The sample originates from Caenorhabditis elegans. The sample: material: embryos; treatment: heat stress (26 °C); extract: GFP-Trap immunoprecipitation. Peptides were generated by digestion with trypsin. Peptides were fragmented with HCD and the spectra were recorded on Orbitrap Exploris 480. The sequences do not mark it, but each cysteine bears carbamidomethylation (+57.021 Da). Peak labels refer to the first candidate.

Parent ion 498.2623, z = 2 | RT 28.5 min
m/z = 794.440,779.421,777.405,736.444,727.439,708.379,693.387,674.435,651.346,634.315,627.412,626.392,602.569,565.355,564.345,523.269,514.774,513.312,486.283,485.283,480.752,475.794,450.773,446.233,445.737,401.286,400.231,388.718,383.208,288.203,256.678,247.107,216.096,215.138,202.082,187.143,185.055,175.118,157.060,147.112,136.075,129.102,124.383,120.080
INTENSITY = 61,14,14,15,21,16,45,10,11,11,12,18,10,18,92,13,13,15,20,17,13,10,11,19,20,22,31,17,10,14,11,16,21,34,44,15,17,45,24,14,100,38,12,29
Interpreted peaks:
y1 +R	175.118
y2 +L	288.203
y3 +L	401.286
y4 +Y	564.345
y5 +E	693.387
y6 +T	794.440
b2 +SN	202.082
y6-NH3	777.405
y6-H2O++	388.718
y7-H2O++	445.737
y7-NH3++	446.233
b2-NH3	185.055
int. NT	216.096
imm. Y	136.075
Candidates, best first:
1. SNTEYLLR (very strong)
Elemental formula: C43H70N12O15
Precursor error: +1.7 ppm
Intensity explained: 51%
Cleavages seen: 6 of 7
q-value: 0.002
Source protein: Fibronectin type-III domain-containing protein (CELE_ZC374.2, Q23266)
Protein's organism: Caenorhabditis elegans